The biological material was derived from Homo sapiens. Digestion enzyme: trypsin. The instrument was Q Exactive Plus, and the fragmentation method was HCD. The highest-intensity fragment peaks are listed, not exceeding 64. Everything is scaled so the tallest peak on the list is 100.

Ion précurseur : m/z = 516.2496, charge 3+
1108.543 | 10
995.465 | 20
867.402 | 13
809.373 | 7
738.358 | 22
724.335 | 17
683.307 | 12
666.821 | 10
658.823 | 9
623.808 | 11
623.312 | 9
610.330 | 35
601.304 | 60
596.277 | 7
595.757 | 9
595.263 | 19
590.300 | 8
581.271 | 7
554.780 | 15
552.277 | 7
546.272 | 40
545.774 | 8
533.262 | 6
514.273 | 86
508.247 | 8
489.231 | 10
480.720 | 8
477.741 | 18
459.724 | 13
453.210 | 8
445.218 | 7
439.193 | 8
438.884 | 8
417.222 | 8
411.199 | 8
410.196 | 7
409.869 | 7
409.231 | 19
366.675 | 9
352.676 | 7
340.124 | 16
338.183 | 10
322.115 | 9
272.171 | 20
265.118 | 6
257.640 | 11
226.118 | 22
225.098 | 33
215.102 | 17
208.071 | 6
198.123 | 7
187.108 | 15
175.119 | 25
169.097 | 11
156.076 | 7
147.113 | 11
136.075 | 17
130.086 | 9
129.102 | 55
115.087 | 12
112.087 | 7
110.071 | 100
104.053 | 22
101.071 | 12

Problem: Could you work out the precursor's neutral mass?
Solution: Multiplying (m/z − 1.00728) by 3 gives a neutral mass of 1545.727 Da.

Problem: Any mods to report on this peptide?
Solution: No, nothing to report.

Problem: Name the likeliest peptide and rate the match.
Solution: VDSHLQEHSPNQR
Probability correct: 99%

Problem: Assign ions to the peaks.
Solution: 175.119 -> y1, 417.222 -> y3, 514.273 -> y4, 257.640 -> y4++, 601.304 -> y5, 738.358 -> y6, 867.402 -> y7, 995.465 -> y8, 1108.543 -> y9, 554.780 -> y9++, 623.312 -> y10++, 666.821 -> y11++, 724.335 -> y12++, 215.102 -> b2, 439.193 -> b4, 552.277 -> b5, 809.373 -> b7, 489.231 -> y8-H2O++, 545.774 -> y9-H2O++, 546.272 -> y9-NH3++, 187.108 -> a2, 411.199 -> a4, 225.098 -> int. SH, 322.115 -> int. DSH-H2O, 338.183 -> int. SHL, 340.124 -> int. DSH, 453.210 -> int. DSHL, 508.247 -> int. HLQE, 101.071 -> immonium Q, 110.071 -> immonium H, 112.087 -> immonium R-NH3, 623.808 -> y10++ isotope

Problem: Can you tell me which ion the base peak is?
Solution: m/z 110.071 is identified as immonium H, representing the immonium ion of histidine.

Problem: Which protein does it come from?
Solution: Zinc finger protein 614 (ZNF614, Q8N883), residues 84 to 96.